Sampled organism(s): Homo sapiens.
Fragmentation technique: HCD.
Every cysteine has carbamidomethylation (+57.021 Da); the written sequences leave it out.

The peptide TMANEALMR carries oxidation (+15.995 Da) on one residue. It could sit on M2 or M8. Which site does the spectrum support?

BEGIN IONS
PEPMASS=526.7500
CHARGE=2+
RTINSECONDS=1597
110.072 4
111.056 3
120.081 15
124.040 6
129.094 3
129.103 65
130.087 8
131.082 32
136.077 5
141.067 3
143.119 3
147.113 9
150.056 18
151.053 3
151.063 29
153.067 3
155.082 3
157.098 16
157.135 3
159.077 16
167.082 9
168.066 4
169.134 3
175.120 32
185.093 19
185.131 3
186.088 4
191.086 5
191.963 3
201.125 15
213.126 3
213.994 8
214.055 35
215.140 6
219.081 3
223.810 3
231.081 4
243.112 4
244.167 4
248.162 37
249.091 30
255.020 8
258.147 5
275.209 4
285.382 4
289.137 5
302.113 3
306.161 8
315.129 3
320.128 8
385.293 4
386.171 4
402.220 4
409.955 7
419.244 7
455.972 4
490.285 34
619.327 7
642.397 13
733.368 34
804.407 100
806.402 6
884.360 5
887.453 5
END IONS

M2 is the site: TM(+15.99)ANEALMR. The ions y4 at 490.285, y6 at 733.368 and y7 at 804.407 fit M2 and not M8.

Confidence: high, 99%
Peaks accounted for: 175.120 = y1; 185.093 = b2-CH4SO; 231.081 = b2-H2O; 249.091 = b2; 289.137 = y2-NH3; 306.161 = y2; 315.129 = ANE internal; 320.128 = b3; 386.171 = ANEA internal; 402.220 = y3-NH3; 419.244 = y3; 490.285 = y4; 619.327 = y5; 733.368 = y6; 804.407 = y7